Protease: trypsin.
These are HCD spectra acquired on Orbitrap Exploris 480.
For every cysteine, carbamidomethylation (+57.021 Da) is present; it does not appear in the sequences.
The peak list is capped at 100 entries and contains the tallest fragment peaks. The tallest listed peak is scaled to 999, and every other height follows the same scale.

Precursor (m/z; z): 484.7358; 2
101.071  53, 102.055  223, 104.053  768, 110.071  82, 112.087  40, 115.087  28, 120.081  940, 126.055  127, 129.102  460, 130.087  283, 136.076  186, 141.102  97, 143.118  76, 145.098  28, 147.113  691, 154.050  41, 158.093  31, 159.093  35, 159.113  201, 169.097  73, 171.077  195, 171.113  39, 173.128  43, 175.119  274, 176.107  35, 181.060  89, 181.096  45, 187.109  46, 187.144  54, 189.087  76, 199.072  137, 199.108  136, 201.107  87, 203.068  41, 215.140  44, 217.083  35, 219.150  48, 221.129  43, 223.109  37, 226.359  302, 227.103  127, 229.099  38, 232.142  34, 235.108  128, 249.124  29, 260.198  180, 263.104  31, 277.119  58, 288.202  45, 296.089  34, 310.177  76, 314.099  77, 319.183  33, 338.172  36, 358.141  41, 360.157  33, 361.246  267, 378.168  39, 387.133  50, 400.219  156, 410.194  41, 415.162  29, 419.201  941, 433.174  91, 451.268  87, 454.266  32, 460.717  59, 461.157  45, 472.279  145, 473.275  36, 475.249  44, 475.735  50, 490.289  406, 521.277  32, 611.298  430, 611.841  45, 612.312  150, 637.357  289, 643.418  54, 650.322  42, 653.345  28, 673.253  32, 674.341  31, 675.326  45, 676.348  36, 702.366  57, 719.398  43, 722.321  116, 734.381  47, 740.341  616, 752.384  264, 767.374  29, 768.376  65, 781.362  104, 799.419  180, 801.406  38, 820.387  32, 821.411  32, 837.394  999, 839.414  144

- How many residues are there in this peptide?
  Number of residues: 8.

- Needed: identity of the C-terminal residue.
  K (lysine).

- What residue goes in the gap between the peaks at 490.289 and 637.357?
  Peak-to-peak difference 147.068; matches phenylalanine (F), residue mass 147.068.

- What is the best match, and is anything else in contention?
  ESDFETIK (probable, 90%)

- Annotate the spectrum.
  102.055 = a1 | 120.081 = imm(F) | 129.102 = y1-H2O | 130.087 = y1-NH3 | 147.113 = y1 | 189.087 = a2 | 199.072 = b2-H2O | 217.083 = b2 | 260.198 = y2 | 310.177 = y5-H2O++ | 314.099 = b3-H2O | 319.183 = y5++ | 360.157 = internal FET-H2O | 361.246 = y3 | 378.168 = internal FET | 472.279 = y4-H2O | 490.289 = y4 | 637.357 = y5 | 734.381 = y6-H2O | 752.384 = y6 | 821.411 = y7-H2O | 839.414 = y7
Looks chimeric with: MPECYIR, charge 2, m/z 484.72; its peaks: 175.119 = y1 | 229.099 = b2 | 288.202 = y2 | 451.268 = y3 | 611.298 = y4 | 740.341 = y5 | 837.394 = y6